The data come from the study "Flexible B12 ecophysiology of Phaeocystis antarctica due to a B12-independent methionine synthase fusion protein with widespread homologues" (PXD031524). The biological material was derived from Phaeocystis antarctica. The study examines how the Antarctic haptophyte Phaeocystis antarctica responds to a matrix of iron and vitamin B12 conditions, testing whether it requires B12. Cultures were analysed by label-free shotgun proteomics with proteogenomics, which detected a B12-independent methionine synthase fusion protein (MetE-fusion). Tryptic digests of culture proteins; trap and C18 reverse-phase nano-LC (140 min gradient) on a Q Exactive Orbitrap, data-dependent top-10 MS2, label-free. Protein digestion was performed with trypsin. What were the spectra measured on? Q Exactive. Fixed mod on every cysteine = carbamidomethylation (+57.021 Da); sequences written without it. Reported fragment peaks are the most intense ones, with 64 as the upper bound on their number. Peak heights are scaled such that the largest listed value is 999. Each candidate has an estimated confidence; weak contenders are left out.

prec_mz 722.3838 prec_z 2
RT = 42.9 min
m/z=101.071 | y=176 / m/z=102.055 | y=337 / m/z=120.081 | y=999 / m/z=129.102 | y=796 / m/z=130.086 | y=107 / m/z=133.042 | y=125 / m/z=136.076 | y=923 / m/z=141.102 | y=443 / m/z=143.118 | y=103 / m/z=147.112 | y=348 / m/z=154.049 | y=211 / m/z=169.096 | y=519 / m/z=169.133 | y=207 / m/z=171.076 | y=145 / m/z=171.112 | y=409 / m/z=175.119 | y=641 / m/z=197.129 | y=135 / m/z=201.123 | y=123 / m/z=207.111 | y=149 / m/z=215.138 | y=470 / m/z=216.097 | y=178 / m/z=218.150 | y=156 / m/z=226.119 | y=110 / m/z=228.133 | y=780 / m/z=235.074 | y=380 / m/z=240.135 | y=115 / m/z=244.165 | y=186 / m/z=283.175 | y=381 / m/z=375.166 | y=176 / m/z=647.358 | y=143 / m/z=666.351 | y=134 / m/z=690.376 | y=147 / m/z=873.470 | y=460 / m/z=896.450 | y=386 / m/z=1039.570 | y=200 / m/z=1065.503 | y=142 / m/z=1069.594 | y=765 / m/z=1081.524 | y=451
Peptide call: LGGM(ox)PVGVVVTENR (confidence 90%)
Mods: oxidation on M4; Formula: C61H106N18O20S; Explained intensity: 29%; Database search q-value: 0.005; Source protein: Acetyl-CoA carboxylase (PANT1444_LOCUS14219, A0A7S0EWT1); Position in protein: 1034-1047; Observed mass: 1442.753 Da
Annotation:
b3: 228.133
y10: 1069.594
y1: 175.119
y8: 873.470
b2: 171.112
imm(E): 102.055
b4: 375.166
a2: 143.118